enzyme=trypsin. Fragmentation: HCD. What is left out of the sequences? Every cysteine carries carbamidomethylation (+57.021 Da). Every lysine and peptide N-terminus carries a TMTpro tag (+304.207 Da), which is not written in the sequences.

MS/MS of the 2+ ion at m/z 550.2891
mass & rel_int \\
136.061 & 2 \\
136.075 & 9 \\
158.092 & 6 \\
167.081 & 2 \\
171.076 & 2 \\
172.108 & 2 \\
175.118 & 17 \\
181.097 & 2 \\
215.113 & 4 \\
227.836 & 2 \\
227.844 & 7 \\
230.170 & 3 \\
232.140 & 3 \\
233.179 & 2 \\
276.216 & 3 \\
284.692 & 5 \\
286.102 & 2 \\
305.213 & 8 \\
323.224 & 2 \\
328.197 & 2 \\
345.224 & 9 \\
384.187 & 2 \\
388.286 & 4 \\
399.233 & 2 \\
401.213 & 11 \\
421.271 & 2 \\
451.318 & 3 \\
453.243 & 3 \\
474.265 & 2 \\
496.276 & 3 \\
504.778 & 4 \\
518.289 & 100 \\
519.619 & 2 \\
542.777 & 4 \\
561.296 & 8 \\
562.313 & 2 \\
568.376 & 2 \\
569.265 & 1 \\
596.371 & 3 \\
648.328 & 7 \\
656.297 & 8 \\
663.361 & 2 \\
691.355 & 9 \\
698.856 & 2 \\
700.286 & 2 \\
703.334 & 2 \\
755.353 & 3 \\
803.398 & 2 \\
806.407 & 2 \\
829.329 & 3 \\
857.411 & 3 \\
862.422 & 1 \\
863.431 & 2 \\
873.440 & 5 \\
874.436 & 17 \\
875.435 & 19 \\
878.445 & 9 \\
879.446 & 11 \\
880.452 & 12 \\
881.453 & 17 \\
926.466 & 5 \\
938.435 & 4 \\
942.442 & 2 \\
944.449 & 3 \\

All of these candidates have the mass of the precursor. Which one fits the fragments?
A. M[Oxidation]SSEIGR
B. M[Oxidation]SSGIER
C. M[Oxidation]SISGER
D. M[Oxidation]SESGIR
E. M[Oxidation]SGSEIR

The answer is A, M[Oxidation]SSEIGR. Per candidate, the matched b and y ions number 7 for A, 4 for B, 3 for C, 5 for D and 3 for E.

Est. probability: 99%
Peak identities: 175.118 = y1, 232.140 = y2, 345.224 = y3, 474.265 = y4, 561.296 = y5, 648.328 = y6, 755.353 = b4, 158.092 = y1-NH3, 215.113 = y2-NH3, 328.197 = y3-NH3, 562.313 = b3-CH4SO, 691.355 = b4-CH4SO, 518.289 = p-CH4SO²⁺, 305.213 = tag ion